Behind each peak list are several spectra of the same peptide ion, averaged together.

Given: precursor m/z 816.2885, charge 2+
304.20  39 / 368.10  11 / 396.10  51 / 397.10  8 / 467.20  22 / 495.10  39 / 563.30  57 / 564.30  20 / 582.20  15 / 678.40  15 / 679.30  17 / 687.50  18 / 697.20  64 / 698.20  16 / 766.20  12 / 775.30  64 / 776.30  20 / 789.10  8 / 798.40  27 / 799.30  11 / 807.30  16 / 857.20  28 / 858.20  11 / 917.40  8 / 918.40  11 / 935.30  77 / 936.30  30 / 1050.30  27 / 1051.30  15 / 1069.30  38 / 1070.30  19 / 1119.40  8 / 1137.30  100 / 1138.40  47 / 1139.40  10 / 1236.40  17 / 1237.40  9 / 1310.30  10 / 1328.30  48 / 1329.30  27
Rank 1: C(pyrocam)DHVSDC(cam)PDGSDER, 99%
Monoisotopic mass: 1630.5624 Da
Intensity explained: 91%
Bonds covered: 8 of 13
Organism: Rattus norvegicus
Order not shown by the fragments: C1-D2, P8-D9, G10-D12, E13-R14
Fragment assignments: 304.20 (y2) | 368.10 (a3) | 396.10 (b3) | 397.10 (b3 M+1) | 467.20 (a4) | 495.10 (b4) | 563.30 (y5) | 564.30 (y5 M+1) | 582.20 (b5) | 678.40 (y12-H2O++ or y6) | 679.30 (b6-H2O) | 687.50 (y12++) | 697.20 (b6) | 698.20 (b6 M+1) | 775.30 (y7) | 776.30 (y7 M+1) | 807.30 (precursor-H2O++) | 857.20 (b7) | 858.20 (b7 M+1) | 917.40 (y8-H2O) | 935.30 (y8) | 936.30 (y8 M+1) | 1050.30 (y9) | 1069.30 (b9) | 1070.30 (b9 M+1) | 1119.40 (y10-H2O) | 1137.30 (y10) | 1138.40 (y10 M+1) | 1236.40 (y11) | 1237.40 (y11 M+1) | 1310.30 (b12-H2O) | 1328.30 (b12) | 1329.30 (b12 M+1)

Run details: The material is from Rattus norvegicus. For these spectra the fragmentation method was CID. MS2 resolution: low (0.5 m/z tolerance).